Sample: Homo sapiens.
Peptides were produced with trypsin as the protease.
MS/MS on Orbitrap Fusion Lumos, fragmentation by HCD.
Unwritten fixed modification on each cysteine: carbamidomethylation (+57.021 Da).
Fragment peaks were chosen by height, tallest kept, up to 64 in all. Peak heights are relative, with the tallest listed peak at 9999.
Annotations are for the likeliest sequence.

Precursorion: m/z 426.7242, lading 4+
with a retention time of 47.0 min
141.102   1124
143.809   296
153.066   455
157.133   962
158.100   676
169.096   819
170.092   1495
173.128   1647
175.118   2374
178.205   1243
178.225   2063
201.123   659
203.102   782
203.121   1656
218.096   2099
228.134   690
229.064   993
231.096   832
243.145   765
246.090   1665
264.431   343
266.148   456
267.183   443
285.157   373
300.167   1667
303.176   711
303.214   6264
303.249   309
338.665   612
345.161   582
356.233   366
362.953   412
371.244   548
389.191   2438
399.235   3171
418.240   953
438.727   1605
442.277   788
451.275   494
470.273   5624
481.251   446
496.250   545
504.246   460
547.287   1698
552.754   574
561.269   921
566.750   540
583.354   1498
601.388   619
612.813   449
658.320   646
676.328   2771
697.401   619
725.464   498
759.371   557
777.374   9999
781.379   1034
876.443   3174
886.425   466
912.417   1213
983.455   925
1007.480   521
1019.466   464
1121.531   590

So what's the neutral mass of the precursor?
By the relation M = (m/z − 1.00728) × 4, M is 1702.868 Da.

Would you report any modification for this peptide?
Yes, as follows: a diglycine remnant of ubiquitin on K1.

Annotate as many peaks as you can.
{"y1": 175.118, "y2": 303.214, "y3": 418.240, "y4": 547.287, "y5": 676.328, "y5^2": 338.665, "y6": 777.374, "y6^2": 389.191, "y7": 876.443, "y7^2": 438.727, "y8": 1007.480, "y8^2": 504.246, "y9": 1121.531, "y9^2": 561.269, "b2": 300.167, "b3": 399.235, "b4": 470.273, "b5": 583.354, "b6": 697.401, "y5-H2O": 658.320, "y6-H2O": 759.371, "y9-NH3^2": 552.754, "a3": 371.244, "a4": 442.277, "int VT-CO": 173.128, "int VT": 201.123, "int TE-CO": 203.102, "int NM-CO": 218.096, "int IN": 228.134, "int TE": 231.096, "int NM": 246.090, "int NMV": 345.161}

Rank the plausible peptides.
K(gg)GVAINMVTEEDKR
Est. probability: 0.99
Competing matches: none

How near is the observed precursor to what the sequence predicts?
A theoretical m/z of 426.7241 puts the error at +0.3 ppm.

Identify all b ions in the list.
b2, b3, b4, b5 and b6.

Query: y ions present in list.
y1, y2, y3, y4, y5, y6, y7, y8 and y9.

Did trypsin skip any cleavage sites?
1; cleavage was missed after K13.